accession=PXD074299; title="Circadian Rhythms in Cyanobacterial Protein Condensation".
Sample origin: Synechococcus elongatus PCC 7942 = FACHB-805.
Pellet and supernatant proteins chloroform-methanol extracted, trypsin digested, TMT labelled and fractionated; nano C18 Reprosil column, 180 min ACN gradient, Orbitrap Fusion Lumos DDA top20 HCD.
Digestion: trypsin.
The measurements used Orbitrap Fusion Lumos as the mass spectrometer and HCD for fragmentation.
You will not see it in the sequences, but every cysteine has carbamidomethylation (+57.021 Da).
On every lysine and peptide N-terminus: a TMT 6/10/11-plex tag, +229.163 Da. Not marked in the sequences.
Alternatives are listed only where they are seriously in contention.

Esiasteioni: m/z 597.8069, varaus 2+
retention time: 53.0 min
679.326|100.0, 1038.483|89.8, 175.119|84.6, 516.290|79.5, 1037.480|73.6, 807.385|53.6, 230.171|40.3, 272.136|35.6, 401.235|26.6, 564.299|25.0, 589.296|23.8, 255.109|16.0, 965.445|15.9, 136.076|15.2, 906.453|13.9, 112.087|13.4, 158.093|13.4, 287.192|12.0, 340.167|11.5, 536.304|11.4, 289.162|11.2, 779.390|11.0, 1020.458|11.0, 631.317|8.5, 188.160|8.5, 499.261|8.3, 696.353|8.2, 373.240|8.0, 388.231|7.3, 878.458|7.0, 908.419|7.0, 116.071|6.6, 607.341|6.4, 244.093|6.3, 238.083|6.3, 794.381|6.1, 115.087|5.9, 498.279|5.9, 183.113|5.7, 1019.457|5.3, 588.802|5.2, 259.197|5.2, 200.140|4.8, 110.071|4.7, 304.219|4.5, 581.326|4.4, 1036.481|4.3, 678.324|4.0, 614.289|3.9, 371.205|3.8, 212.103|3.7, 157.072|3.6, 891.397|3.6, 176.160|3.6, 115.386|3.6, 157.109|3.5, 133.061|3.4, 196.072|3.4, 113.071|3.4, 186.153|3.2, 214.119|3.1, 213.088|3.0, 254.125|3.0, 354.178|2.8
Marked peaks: Imm-R-NH3 at 112.09 | Imm-Y at 136.08 | y_1-H2O at 157.11 | y_1-NH3 at 158.09 | y_1 at 175.12 | internal-VN at 214.12 | tag ion at 230.17 | internal-DQ at 244.09 | a_1 at 259.20 | y_2-NH3 at 272.14 | b_1 at 287.19 | y_2 at 289.16 | y_3-NH3 at 371.21 | a_2 at 373.24 | y_3 at 388.23 | b_2 at 401.24 | y_4-H2O at 498.28 | y_4-NH3 at 499.26 | y_4 at 516.29 | a_3 at 536.30 | b_3 at 564.30 | prec-H2O^2 at 588.80 | prec-NH3^2 at 589.30 | y_5-NH3 at 614.29 | y_5 at 631.32 | b_4 at 679.33 | a_5 at 779.39 | y_6 at 794.38 | b_5 at 807.39 | a_6 at 878.46 | y_7-NH3 at 891.40 | b_6 at 906.45 | y_7 at 908.42
Call: GNYDQVNR, probability 99%
PTMs: only the fixed ones; Theoretical neutral mass: 1193.5992 Da; Matched intensity: 66%; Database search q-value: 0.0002; Source protein: Threonine synthase (Synpcc7942_1782, Q31MA7); Location: 188-195; Precursor neutral mass: 1193.599 Da; Order not fixed by the main ion series: none